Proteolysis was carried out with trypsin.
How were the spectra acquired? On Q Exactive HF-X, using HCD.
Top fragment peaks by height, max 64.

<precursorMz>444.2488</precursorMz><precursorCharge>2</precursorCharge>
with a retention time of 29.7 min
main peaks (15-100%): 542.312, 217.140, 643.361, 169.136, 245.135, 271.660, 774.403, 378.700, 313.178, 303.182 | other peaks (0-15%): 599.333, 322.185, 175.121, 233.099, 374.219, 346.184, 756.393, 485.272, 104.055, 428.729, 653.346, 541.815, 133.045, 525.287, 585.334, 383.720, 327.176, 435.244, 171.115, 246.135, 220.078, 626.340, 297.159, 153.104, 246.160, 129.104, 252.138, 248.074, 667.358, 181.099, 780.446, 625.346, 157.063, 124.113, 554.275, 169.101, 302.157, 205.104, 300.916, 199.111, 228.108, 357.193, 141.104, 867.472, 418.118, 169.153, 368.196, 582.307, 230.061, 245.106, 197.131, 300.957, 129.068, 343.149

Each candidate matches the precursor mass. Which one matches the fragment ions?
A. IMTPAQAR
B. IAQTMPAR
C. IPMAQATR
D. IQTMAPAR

A, peptide IMTPAQAR.

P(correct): 99%
Peaks accounted for: 104.055 (imm M); 141.104 (internal PA-CO); 169.101 (internal PA); 171.115 (internal TP-CO); 175.121 (y1); 181.099 (internal TP-H2O); 199.111 (internal TP); 205.104 (internal MT-CO); 217.140 (a2); 233.099 (internal MT); 245.135 (b2); 246.160 (y2); 271.660 (y5^2+); 297.159 (internal PAQ); 313.178 (y6-H2O^2+); 322.185 (y6^2+); 346.184 (b3); 357.193 (y3-NH3); 368.196 (internal PAQA); 374.219 (y3); 378.700 (y7-H2O^2+); 435.244 (p-H2O^2+); 525.287 (y5-NH3); 542.312 (y5); 625.346 (y6-H2O); 626.340 (y6-NH3); 643.361 (y6); 756.393 (y7-H2O); 774.403 (y7)